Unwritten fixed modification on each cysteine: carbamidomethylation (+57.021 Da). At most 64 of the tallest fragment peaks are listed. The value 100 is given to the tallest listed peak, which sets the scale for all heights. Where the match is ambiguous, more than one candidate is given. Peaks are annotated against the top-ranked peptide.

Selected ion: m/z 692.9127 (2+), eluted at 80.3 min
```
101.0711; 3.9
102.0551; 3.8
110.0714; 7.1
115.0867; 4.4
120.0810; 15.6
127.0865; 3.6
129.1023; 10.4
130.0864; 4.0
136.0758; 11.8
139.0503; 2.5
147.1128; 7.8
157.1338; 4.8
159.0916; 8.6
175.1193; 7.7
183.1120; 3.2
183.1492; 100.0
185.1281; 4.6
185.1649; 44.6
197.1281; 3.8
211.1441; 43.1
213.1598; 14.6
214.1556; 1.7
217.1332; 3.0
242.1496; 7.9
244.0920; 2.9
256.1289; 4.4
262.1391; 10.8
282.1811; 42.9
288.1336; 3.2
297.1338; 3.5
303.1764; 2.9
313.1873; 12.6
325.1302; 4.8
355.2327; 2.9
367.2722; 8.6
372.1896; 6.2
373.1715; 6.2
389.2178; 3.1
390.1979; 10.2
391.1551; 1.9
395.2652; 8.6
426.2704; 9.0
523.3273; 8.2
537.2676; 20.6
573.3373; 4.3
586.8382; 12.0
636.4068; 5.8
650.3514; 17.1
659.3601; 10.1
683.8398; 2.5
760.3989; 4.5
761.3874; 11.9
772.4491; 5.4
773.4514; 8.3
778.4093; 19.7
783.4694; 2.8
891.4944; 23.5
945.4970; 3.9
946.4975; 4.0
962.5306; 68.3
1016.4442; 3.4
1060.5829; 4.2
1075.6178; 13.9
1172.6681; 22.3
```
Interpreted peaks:
y1 +K 147.11
y2 +D 262.14
y3 +Q 390.20
y4 +F 537.27
y5 +L 650.35
y6 +Q 778.41
y7 +I 891.49
y8 +A 962.53
y9 +I 1075.62
y10 +P 1172.67
y10 2+ 586.84
b2 +IV 213.16
y1-H2O 129.10
y1-NH3 130.09
y3-H2O 372.19
y3-NH3 373.17
y6-H2O 760.40
y6-NH3 761.39
y8-NH3 945.50
a2 185.16
internal IA-CO 157.13
internal PI-CO 183.15
internal IA 185.13
internal VP 197.13
internal PI 211.14
internal IQ-CO 214.16
internal IQ 242.15
internal QD 244.09
internal PIA 282.18
internal AIQ 313.19
internal IQL 355.23
internal QLF 389.22
internal PIAI 395.27
internal IAIQ 426.27
internal PIAIQ 523.33
internal PIAIQL 636.41
imm. Q 101.07
imm. F 120.08
y8-NH3 isotope 946.50
Sequences that fit:
- IVPIAIQLFQDK (prob. 0.99)
Formula: C66H109N15O17; Monoisotopic mass: 1383.8126 Da; Precursor mass error: -1.3 ppm; Matched intensity: 83%; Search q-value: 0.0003; Precursor neutral mass: 1383.811 Da; Order taken from the database: I1-V2

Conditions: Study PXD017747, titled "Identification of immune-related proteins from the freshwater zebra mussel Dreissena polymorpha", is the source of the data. Organism of origin: Dreissena polymorpha. The proteins had been digested by trypsin. Mass spectrometer used: Q Exactive HF.